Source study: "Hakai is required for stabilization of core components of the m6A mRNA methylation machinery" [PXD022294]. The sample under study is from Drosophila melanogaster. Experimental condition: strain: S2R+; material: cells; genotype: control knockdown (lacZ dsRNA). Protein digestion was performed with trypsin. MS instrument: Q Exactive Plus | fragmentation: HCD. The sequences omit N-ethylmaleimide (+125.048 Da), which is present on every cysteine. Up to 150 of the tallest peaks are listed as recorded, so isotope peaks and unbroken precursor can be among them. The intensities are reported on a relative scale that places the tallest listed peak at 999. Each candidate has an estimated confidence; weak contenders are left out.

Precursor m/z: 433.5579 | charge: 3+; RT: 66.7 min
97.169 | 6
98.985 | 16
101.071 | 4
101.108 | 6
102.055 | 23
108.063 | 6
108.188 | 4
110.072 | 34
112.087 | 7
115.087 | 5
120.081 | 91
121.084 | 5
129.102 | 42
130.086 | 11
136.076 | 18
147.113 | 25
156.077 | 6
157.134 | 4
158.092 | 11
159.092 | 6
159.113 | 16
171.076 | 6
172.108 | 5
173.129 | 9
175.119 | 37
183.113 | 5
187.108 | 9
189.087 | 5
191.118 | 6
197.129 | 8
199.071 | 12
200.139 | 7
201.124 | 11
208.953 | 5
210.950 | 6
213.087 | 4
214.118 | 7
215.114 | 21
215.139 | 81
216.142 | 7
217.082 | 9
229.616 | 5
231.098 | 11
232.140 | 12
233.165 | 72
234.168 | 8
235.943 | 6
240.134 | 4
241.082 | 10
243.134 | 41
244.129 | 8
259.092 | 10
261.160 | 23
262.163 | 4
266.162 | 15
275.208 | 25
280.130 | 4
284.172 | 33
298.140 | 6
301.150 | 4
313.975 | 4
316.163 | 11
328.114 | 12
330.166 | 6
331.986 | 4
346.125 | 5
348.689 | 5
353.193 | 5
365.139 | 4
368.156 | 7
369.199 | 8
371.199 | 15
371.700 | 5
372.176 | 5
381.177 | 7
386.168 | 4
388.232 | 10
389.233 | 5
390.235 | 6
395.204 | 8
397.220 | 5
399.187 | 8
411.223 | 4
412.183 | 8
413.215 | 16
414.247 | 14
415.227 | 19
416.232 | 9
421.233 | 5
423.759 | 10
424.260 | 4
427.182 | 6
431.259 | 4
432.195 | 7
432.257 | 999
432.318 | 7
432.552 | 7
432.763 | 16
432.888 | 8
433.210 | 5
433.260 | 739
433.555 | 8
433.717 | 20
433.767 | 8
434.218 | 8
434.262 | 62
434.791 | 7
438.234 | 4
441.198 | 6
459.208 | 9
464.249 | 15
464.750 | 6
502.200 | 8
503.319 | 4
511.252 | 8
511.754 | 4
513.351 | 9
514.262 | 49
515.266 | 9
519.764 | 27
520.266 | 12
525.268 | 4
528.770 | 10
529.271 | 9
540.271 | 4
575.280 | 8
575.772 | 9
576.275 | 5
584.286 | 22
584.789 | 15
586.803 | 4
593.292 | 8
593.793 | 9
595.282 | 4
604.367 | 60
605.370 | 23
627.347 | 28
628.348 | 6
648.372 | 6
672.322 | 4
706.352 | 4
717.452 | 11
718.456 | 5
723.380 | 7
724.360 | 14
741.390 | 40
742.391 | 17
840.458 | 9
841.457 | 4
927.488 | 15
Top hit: LEESVNLTEHK (prob. 99%)
Modified residues: none | Formula: C55H91N15O21 | Error: +0.4 ppm | Share of listed intensity explained: 21% | Backbone bonds with an ion: 10 of 10 | Measured neutral mass: 1297.652 Da
Marked peaks: 101.108 (immonium K) | 102.055 (immonium E) | 110.072 (immonium H) | 129.102 (y1-H2O) | 130.086 (y1-NH3) | 147.113 (y1) | 215.139 (a2) | 216.142 (a2 iso1) | 243.134 (b2) | 266.162 (y2-H2O) | 284.172 (y2) | 301.150 (SVN internal) | 328.114 (EES-H2O internal) | 346.125 (EES internal) | 368.156 (TEH internal) | 371.199 (y6++) | 371.700 (y6++ iso1) | 372.176 (b3) | 395.204 (y3-H2O) | 413.215 (y3) | 433.555 (parent+++) | 441.198 (b4-H2O) | 459.208 (b4) | 464.249 (y8++) | 464.750 (y8++ iso1) | 514.262 (y4) | 515.266 (y4 iso1) | 519.764 (y9-H2O++) | 520.266 (y9-H2O++ iso1) | 528.770 (y9++) | 529.271 (y9++ iso1) | 540.271 (b5-H2O) | 584.286 (y10-H2O++) | 584.789 (y10-H2O++ iso1) | 593.292 (y10++) | 593.793 (y10++ iso1) | 627.347 (y5) | 628.348 (y5 iso1) | 672.322 (b6) | 723.380 (y6-H2O) | 724.360 (y6-NH3) | 741.390 (y6) | 742.391 (y6 iso1) | 840.458 (y7) | 841.457 (y7 iso1) | 927.488 (y8)